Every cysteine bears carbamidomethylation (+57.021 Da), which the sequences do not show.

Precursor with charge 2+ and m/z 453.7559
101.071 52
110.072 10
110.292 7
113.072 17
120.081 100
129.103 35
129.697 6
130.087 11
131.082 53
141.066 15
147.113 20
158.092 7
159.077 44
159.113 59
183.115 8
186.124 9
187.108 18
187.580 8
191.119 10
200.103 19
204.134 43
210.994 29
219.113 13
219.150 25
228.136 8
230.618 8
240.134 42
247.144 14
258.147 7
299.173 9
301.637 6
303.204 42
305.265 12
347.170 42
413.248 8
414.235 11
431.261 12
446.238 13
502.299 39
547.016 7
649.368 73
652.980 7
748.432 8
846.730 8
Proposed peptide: ASVFAQVGK
Probability: 0.99
Precursor mass error: +0.2 ppm
Share of listed intensity explained: 79%
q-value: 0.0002
Taxon: Cupriavidus necator
Precursor neutral mass: 905.497 Da
Assignments: 147.113 y1 +K, 204.134 y2 +G, 303.204 y3 +V, 431.261 y4 +Q, 502.299 y5 +A, 649.368 y6 +F, 748.432 y7 +V, 159.077 b2 +AS, 258.147 b3 +V, 129.103 y1-H2O, 130.087 y1-NH3, 186.124 y2-H2O, 187.108 y2-NH3, 414.235 y4-NH3, 141.066 b2-H2O, 240.134 b3-H2O, 131.082 a2, 191.119 int. FA-CO, 200.103 int. AQ, 219.113 int. FA, 219.150 int. VF-CO, 228.136 int. QV, 247.144 int. VF, 299.173 int. AQV, 347.170 int. FAQ, 446.238 int. VFAQ, 101.071 imm Q, 120.081 imm F

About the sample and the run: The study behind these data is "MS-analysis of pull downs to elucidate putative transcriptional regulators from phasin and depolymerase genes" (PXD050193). The material is from Cupriavidus necator H16. Sample details: strain: Re2058/pCB113 (derived from H16); material: promoter pull-down eluate from crude protein extract; medium: mineral salts medium with canola oil and urea; treatment: promoter DNA pull-down. Protease for the digest: trypsin. Acquired on Q Exactive HF. The peak lists were processed by MaxQuant, which moves fragments of known charge to their 1+ m/z.